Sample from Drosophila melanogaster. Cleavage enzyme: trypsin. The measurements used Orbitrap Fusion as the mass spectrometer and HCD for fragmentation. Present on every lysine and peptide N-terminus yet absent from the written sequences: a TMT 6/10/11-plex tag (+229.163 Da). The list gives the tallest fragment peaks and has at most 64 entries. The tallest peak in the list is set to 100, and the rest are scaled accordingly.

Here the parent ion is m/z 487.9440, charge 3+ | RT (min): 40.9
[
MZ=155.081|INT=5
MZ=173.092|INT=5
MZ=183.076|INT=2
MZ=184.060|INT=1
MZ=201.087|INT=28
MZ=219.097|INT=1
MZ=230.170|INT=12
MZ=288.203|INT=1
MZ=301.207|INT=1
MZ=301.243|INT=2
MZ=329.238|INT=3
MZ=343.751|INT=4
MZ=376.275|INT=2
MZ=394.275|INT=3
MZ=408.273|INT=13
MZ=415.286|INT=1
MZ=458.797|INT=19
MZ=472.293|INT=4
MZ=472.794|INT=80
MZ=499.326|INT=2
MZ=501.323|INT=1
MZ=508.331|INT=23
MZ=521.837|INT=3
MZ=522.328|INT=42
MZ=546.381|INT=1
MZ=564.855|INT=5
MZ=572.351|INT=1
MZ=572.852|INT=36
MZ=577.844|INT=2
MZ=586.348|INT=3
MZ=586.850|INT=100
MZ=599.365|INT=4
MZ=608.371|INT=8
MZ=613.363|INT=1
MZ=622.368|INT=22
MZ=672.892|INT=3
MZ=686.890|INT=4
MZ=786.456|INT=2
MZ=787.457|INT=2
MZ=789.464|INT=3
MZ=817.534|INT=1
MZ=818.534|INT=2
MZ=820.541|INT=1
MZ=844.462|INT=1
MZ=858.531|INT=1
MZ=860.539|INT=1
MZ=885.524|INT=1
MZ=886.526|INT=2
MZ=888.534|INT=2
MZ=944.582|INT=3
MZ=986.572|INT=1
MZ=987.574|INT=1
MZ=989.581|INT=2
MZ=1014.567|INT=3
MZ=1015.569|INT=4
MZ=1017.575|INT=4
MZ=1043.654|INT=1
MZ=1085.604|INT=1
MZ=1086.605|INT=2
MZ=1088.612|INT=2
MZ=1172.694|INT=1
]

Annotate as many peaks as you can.
219.10 is y(2) | 329.24 is b(1) | 343.75 is b(2)^2 | 408.27 is b(3)^2 | 944.58 is b(4) | 472.79 is b(4)^2 | 1043.65 is b(5) | 522.33 is b(5)^2 | 1172.69 is b(6) | 586.85 is b(6)^2 | 622.37 is b(7)^2 | 686.89 is b(8)^2 | 201.09 is y(2)-H2O | 577.84 is b(6)-H2O^2 | 613.36 is b(7)-H2O^2 | 301.24 is a(1) | 230.17 is whole tag

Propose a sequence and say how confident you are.
VKEEVEAEA
Probability correct: 99%

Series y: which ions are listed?
y2.

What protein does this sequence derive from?
Troponin I (wupA, P36188), residues 261 to 269 (shared; other genes: 2).

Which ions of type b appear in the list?
b1, b2, b3, b4, b5, b6, b7 and b8.